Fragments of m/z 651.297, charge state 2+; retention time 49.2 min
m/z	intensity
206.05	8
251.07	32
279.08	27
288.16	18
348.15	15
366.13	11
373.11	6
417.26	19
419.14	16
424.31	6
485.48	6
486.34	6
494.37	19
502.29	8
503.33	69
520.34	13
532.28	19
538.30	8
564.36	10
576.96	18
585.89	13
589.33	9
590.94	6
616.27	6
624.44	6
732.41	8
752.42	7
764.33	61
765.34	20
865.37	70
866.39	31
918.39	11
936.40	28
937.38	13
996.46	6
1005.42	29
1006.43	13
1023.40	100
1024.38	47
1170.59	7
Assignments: 288.16 = y2 +LR, 417.26 = y3 +E, 532.28 = y4 +D, 764.33 = y6 +MT, 865.37 = y7 +T, 936.40 = y8 +A, 1023.40 = y9 +S, 1170.59 = y10 +F, 585.89 = y10++, 279.08 = b2 +MF, 366.13 = b3 +S, 538.30 = b5 +AT, 616.27 = y5-NH3, 424.31 = y7-H2O++, 918.39 = y8-H2O, 1005.42 = y9-H2O, 503.33 = y9-H2O++, 576.96 = y10-H2O++, 348.15 = b3-H2O, 419.14 = b4-H2O, 752.42 = b7-H2O, 996.46 = b9-H2O, 251.07 = a2, 765.34 = y6 M+1, 866.39 = y7 M+1, 937.38 = y8 M+1, 1024.38 = y9 M+1
Sequence: MFSATMTDELR (99%)
Explained intensity: 86%
Bonds covered: 8 of 10
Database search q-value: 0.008
Neutral mass: 1300.579 Da

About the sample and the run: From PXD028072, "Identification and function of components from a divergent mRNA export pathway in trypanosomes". Source species: Trypanosoma cruzi Dm28c. Experimental condition: strain: Dm28c; treatment: pull-down bait TcSub2. Digest: trypsin. The instrument in this experiment was LTQ Orbitrap XL ETD. Fragment tolerance: 0.5 m/z.